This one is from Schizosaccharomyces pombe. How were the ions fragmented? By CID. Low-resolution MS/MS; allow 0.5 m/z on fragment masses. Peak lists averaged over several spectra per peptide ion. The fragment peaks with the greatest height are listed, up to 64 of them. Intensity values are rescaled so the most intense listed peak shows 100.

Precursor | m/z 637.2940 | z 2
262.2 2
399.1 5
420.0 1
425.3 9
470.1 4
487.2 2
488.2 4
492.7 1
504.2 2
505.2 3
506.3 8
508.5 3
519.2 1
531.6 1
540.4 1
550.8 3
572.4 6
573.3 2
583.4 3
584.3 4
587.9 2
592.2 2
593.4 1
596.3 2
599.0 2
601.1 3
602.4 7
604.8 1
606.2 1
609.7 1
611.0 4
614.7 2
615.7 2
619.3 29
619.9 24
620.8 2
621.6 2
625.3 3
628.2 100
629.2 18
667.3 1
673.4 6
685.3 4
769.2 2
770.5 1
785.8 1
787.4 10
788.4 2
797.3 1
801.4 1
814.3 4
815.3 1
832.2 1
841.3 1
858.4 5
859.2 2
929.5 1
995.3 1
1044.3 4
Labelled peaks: 262.2: y2 +SR, 425.3: y3 +Y, 572.4: y4 +F, 673.4: y5 +T, 787.4: y6 +N, 858.4: y7 +A, 1044.3: y9 +DA, 487.2: b5, 601.1: b6 +N, 399.1: b4-NH3, 470.1: b5-NH3, 583.4: b6-H2O, 584.3: b6-NH3, 685.3: b7-NH3, 628.2: precursor-H2O²⁺, 573.3: y4 iso1, 788.4: y6 iso1
Best candidate: QTDAANTFYSR
Chance of being right: 0.99
Calculated mass: 1272.5735 Da
Explained intensity: 53%
Organism: Schizosaccharomyces pombe